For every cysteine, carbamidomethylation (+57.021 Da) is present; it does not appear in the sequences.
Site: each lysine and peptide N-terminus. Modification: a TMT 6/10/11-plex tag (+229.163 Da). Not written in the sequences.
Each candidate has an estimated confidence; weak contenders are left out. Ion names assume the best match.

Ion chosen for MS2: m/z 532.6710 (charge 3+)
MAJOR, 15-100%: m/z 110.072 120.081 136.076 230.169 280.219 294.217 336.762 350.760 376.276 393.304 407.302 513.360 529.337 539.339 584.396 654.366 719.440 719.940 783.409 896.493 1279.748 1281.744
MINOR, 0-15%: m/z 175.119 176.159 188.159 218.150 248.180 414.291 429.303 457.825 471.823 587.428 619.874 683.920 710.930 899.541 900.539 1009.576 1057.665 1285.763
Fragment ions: [(376.28, "y1"), (539.34, "y2"), (654.37, "y3"), (783.41, "y4"), (896.49, "y5"), (1009.58, "y6"), (587.43, "b1"), (294.22, "b1^2"), (350.76, "b2^2"), (407.30, "b3^2"), (471.82, "b4^2"), (1057.67, "b5"), (529.34, "b5^2"), (136.08, "imm. Y"), (230.17, "whole tag")]
Candidate: KLLEDYK - almost certain, 99%
Matched intensity: 46%
Cleavages seen: 6 of 6
Protein match: Bifunctional arginine demethylase and lysyl-hydroxylase JMJD6 (JMJD6, Q6NYC1)
Organism: Homo sapiens
Neutral mass: 1594.991 Da
Residues whose order the peaks leave open: none

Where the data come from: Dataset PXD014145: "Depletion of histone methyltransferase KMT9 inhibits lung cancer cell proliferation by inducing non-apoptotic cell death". The biological source of the sample is Homo sapiens. Sample conditions: strain: A549; material: cells; time: 3 days after transfection; medium: DMEM with 10% fetal calf serum; mixed conditions: siControl and siKMT9alpha knock-down, 4 replicates each. The proteins underwent trypsin digestion. Acquisition: HCD on Q Exactive.